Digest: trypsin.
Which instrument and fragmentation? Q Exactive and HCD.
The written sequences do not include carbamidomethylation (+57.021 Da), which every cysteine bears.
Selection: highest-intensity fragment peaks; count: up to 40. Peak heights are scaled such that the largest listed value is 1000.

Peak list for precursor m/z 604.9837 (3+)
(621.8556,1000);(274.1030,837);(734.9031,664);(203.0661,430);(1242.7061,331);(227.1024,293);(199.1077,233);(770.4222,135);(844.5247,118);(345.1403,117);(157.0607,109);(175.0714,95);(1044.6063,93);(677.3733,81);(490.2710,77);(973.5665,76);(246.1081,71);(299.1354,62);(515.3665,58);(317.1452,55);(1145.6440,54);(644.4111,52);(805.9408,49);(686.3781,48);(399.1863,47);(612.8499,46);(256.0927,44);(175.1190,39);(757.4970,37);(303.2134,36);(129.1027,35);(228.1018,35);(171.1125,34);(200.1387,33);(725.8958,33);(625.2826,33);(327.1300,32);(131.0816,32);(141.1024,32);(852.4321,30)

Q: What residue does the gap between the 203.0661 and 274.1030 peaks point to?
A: With a residue mass of 71.0371, alanine (A) matches the gap of 71.0369.

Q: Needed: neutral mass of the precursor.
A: 1811.929 Da. Working: subtract the proton mass 1.00728 from the m/z, then multiply by 3.

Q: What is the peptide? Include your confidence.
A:
1) SDAAPEPTAESLEVIRK - 99%

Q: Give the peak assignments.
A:
| m/z | ion |
|---|---|
| 621.86 | y11^2 |
| 274.10 | b3 |
| 734.90 | y13^2 |
| 203.07 | b2 |
| 1242.71 | y11 |
| 227.10 | PE internal |
| 199.11 | PT internal |
| 770.42 | y14^2 |
| 844.52 | y7 |
| 345.14 | b4 |
| 175.07 | a2 |
| 1044.61 | y9 |
| 677.37 | y12-18^2 |
| 973.57 | y8 |
| 246.11 | a3 |
| 515.37 | y4 |
| 317.15 | a4 |
| 1145.64 | y10 |
| 644.41 | y5 |
| 805.94 | y15^2 |
| 686.38 | y12^2 |
| 399.19 | EPTA internal |
| 612.85 | y11-18^2 |
| 256.09 | b3-18 |
| 757.50 | y6 |
| 303.21 | y2 |
| 129.10 | y1-18 |
| 171.11 | PT-28 internal |
| 200.14 | y3-17^2 |
| 725.90 | y13-18^2 |
| 625.28 | PEPTAE internal |
| 327.13 | b4-18 |